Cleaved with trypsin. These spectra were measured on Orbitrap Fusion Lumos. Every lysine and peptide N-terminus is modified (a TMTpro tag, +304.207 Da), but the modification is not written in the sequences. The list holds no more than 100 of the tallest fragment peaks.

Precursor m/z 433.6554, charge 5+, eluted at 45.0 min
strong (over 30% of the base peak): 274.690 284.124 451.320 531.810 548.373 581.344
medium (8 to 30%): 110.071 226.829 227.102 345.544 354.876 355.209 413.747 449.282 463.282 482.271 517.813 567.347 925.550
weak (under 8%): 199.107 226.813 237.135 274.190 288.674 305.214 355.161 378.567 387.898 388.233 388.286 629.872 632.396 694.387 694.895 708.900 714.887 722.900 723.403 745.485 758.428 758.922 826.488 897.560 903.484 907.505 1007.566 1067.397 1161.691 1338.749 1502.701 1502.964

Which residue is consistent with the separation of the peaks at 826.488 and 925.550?
It works out to 99.062, which fits valine (V) (residue mass 99.068).

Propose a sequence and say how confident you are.
* RDIHVHVPEGATPK	confident

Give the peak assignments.
110.071 (imm. H), 199.107 (internal-TP), 227.102 (internal-PE), 237.135 (internal-HV), 274.690 (y2^2), 284.124 (internal-PEG), 288.674 (b2^2), 305.214 (whole tag), 354.876 (b6^3), 355.161 (internal-PEGA), 355.209 (b6^3 M+1), 387.898 (b7^3), 388.233 (b7^3 M+1), 413.747 (b4^2), 451.320 (y1), 463.282 (b5^2), 482.271 (b10^3), 531.810 (b6^2), 548.373 (y2), 581.344 (b7^2), 629.872 (b8^2), 632.396 (y3-NH3), 694.387 (b9^2), 694.895 (b9^2 M+1), 722.900 (b10^2), 723.403 (b10^2 M+1), 758.428 (b11^2), 826.488 (b4), 897.560 (a5), 925.550 (b5), 1161.691 (b7)

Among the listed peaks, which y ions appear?
y1 and y2.

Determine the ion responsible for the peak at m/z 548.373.
m/z 548.373 is due to y2, that is, the last 2 residues (PK), charge 1+.

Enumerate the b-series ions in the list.
b2, b4, b5, b6, b7, b8, b9, b10 and b11.

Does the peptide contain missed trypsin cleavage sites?
The chain stayed uncut after R1, which makes 1.